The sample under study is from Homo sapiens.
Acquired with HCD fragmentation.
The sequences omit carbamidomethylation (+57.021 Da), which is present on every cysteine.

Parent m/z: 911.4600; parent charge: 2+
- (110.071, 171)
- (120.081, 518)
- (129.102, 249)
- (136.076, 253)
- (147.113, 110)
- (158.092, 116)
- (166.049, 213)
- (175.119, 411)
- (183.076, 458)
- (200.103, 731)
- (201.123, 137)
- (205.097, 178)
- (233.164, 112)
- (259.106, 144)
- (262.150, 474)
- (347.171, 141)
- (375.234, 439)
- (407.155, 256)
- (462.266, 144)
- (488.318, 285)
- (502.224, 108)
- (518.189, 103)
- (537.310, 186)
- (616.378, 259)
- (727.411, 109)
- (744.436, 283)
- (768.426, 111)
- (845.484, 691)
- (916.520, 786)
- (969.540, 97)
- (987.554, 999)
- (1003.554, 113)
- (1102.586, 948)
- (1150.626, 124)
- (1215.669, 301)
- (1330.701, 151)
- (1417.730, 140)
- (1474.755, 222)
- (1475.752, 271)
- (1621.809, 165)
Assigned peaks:
imm F	120.081
y(1)-NH3	158.092
y(1)	175.119
b(2)-NH3	183.076
b(2)	200.103
int LS	201.123
int FG	205.097
y(2)	262.150
b(3)	347.171
y(3)	375.234
int FGSD	407.155
y(4)	488.318
y(5)	616.378
y(6)-NH3	727.411
y(6)	744.436
y(7)	845.484
y(8)	916.520
y(9)-H2O	969.540
y(9)	987.554
y(10)	1102.586
y(11)	1215.669
y(12)	1330.701
y(13)	1417.730
y(14)	1474.755
y(14) iso1	1475.752
y(15)	1621.809
Proposed sequence: AQFGSDLDAATQQLLSR with an M+1 precursor
Est. probability: 90%
Alternatives: none close
Share of listed intensity explained: 82%
Bond coverage: 15 of 16
Source protein: ATP synthase F(1) complex subunit alpha, mitochondrial (ATP5F1A, P25705)
Organism: Homo sapiens
Measured neutral mass: 1820.905 Da (M+1 peak)
Order not shown by the fragments: A1-Q2